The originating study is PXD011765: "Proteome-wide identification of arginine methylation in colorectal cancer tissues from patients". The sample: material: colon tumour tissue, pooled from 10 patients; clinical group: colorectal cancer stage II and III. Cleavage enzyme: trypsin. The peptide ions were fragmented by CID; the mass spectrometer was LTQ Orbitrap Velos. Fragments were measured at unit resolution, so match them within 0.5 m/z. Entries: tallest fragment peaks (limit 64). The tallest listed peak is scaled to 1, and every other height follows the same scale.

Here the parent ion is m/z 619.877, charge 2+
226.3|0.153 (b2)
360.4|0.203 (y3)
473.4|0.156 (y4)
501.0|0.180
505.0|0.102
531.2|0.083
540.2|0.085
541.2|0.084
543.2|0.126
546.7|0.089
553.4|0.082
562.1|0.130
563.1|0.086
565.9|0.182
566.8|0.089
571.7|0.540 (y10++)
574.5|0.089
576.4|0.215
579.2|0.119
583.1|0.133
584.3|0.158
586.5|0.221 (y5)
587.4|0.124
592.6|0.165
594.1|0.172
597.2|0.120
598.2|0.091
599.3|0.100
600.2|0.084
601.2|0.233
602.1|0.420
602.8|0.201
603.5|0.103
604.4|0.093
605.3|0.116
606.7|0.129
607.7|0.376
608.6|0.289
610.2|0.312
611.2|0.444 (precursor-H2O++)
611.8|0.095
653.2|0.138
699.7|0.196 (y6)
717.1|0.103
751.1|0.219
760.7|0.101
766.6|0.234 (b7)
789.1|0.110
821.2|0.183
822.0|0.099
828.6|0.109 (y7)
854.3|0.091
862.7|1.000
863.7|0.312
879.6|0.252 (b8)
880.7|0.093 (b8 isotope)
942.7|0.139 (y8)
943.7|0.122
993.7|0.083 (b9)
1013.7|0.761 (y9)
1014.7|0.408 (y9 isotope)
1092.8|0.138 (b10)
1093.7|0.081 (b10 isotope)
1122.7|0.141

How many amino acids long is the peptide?
Residues: 11.

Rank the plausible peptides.
PKANELLINVK (0.99)

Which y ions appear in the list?
y3, y4, y5, y6, y7, y8, y9 and y10.

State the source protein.
Alcohol dehydrogenase 1 (ADH1, P00330, Saccharomyces cerevisiae), residues 29 to 39.

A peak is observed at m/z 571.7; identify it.
Ion y10++ is the peak at m/z 571.7: the last 10 residues (KANELLINVK), charge 2+.

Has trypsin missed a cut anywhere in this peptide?
1, after K2.